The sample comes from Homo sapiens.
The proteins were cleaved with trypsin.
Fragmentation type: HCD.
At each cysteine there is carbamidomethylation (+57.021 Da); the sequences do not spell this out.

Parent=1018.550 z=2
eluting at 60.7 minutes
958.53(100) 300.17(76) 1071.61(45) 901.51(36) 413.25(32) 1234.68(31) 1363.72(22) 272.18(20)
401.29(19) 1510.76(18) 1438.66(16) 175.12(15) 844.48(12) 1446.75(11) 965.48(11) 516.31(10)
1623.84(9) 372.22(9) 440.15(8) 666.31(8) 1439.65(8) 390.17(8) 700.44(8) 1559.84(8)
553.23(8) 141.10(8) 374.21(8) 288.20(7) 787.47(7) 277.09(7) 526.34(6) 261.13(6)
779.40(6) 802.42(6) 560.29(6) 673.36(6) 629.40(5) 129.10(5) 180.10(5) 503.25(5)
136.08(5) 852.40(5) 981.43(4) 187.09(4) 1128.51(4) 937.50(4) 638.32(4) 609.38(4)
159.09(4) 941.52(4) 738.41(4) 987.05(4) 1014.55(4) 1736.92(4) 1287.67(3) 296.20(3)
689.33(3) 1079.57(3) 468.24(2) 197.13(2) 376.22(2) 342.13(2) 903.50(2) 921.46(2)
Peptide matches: {"LWIIM[Oxidation]EYLGGGSALDLLR": "very high, 99%"}
Mods: oxidation on M5
Formula: C94H150N22O26S
Cleavages seen: 16 of 17
From protein: Serine/threonine-protein kinase 26 (STK26, Q9P289)
Measured neutral mass: 2035.085 Da
Residues whose order the peaks leave open: L1-W2
Interpreted peaks:
| m/z | ion |
|---|---|
| 958.53 | y10 |
| 300.17 | b2 |
| 1071.61 | y11 |
| 901.51 | y9 |
| 413.25 | b3 |
| 1234.68 | y12 |
| 1363.72 | y13 |
| 272.18 | a2 |
| 401.29 | y3 |
| 1510.76 | y14 |
| 175.12 | y1 |
| 844.48 | y8 |
| 1446.75 | y14-64 |
| 965.48 | b7 |
| 516.31 | y4 |
| 1623.84 | y15 |
| 440.15 | internal-M[Oxidation]EY |
| 390.17 | internal-IM[Oxidation]E |
| 700.44 | y6 |
| 1559.84 | y15-64 |
| 553.23 | internal-IM[Oxidation]EY |
| 374.21 | internal-IIM[Oxidation] |
| 288.20 | y2 |
| 787.47 | y7 |
| 277.09 | internal-M[Oxidation]E |
| 526.34 | b4 |
| 261.13 | internal-IM[Oxidation] |
| 802.42 | b6 |
| 560.29 | internal-WIIM[Oxidation] |
| 629.40 | y5 |
| 503.25 | internal-IIM[Oxidation]E |
| 136.08 | immonium Y |
| 609.38 | b5-64 |
| 159.09 | immonium W |
| 738.41 | b6-64 |
| 1736.92 | y16 |